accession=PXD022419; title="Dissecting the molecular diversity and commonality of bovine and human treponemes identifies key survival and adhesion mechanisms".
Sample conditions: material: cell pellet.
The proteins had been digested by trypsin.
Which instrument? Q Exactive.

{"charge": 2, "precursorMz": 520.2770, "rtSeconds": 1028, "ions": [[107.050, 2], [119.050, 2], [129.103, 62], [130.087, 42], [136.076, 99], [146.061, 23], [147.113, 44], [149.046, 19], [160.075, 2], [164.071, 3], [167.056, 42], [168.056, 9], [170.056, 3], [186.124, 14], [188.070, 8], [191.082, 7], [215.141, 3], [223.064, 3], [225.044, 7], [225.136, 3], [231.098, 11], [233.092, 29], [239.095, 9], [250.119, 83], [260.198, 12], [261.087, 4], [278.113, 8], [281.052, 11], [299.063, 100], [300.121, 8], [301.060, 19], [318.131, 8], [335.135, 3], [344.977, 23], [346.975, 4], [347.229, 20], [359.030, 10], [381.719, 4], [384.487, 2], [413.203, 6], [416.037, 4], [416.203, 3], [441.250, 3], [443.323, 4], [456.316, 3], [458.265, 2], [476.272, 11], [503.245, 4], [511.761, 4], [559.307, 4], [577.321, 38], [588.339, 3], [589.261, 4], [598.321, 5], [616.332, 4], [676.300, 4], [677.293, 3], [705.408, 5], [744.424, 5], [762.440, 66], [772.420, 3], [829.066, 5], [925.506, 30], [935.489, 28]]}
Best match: NYGKTESLK
Confidence: high
Molecular formula: C45H74N12O16; Precursor mass error: +4.7 ppm; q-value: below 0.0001; From protein: Arginine--tRNA ligase (argS, A0AAE6IVN8); Location: 113-121
Peak labels: Y immonium (136.076); a2 (250.119); y7 (762.440); y1-18 (129.103); y1 (147.113); y1-17 (130.087); y5 (577.321); y8 (925.506); y3 (347.229); internal GK (186.124); y2 (260.198); y4 (476.272); internal TE (231.098); internal TES-18 (300.121); b2 (278.113); internal TES (318.131); y7-18 (744.424); y6 (705.408); b6-17 (676.300); b2-17 (261.087); prec-17^2+ (511.761); y5-18 (559.307); y7^2+ (381.719); b3 (335.135); y4-18 (458.265)